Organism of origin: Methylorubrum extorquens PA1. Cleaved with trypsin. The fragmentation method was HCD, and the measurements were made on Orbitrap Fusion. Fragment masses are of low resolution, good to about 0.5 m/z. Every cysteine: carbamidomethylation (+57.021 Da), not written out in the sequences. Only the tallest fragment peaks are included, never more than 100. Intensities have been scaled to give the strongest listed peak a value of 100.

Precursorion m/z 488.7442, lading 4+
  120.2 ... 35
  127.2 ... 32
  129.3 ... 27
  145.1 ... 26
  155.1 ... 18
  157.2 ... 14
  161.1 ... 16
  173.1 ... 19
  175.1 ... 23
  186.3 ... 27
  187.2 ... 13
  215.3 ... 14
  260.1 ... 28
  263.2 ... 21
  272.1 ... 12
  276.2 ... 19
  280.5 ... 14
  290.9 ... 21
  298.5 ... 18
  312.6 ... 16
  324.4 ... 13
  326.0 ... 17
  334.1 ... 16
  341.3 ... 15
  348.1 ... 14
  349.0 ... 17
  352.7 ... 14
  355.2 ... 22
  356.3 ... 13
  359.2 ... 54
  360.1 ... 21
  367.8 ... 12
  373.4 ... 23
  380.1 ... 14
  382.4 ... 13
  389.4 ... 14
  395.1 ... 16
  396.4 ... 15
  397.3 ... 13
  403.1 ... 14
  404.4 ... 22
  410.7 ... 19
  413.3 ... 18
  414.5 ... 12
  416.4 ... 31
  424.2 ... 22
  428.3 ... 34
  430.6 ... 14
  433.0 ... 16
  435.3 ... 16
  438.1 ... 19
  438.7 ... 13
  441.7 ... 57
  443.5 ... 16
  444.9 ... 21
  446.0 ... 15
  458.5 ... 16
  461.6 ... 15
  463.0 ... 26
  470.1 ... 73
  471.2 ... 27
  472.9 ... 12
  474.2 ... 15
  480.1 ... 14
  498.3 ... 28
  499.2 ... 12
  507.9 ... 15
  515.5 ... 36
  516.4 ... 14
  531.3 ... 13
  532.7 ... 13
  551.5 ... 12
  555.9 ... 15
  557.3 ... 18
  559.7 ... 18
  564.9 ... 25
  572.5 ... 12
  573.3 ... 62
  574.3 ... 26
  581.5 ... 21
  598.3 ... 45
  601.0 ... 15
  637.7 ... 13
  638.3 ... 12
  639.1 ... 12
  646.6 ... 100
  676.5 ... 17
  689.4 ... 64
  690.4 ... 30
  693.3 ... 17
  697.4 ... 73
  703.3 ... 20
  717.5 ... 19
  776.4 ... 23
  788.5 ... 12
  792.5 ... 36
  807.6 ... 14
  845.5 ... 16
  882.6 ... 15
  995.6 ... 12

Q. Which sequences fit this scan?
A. GPVGHGFASM[+15.9949]LGQVQGHTR
Est. probability: 99%

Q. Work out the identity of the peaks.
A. 120.2 immonium F; 127.2 a2; 155.1 b2; 175.1 y1; 276.2 y2; 413.3 y3 or y7 2+; 441.7 y8 2+; 470.1 y4; 471.2 y4 M+1; 498.3 y9 2+; 598.3 y5; 697.4 y6; 882.6 y8; 995.6 y9

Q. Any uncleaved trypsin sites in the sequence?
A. None.

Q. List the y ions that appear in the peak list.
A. y1, y2, y4, y5, y6, y8 and y9.

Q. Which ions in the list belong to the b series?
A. b2.